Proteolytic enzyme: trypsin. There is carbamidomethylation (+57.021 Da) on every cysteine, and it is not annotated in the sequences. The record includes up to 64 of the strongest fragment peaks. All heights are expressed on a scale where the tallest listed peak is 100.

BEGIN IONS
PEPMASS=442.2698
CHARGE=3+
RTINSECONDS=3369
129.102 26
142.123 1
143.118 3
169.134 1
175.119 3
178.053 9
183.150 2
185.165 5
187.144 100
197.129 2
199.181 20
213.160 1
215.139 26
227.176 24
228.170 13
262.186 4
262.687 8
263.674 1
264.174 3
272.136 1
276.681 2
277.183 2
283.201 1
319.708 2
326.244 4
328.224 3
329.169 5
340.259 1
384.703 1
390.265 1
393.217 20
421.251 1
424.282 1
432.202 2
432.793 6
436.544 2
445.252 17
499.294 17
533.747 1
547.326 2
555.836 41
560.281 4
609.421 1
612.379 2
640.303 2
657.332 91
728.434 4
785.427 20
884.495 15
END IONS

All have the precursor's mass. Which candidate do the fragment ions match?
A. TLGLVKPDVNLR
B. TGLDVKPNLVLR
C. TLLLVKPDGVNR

Answer C: TLLLVKPDGVNR. b and y ion matches: 5 for A, 2 for B and 13 for C.

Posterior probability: 0.99
Fragment matches:
mz,ion
175.119,y1
185.165,LV-CO internal
187.144,a2
197.129,b2-H2O
199.181,LL-CO internal
213.160,LV internal
215.139,b2
227.176,LL internal
228.170,VK internal
272.136,y2-NH3
326.244,LLV internal
328.224,b3
329.169,y6^2+
340.259,LLL internal
384.703,y7-NH3^2+
393.217,y7^2+
445.252,y4
499.294,y9^2+
547.326,y10-NH3^2+
555.836,y10^2+
560.281,y5
612.379,y11^2+
640.303,y6-NH3
657.332,y6
785.427,y7
884.495,y8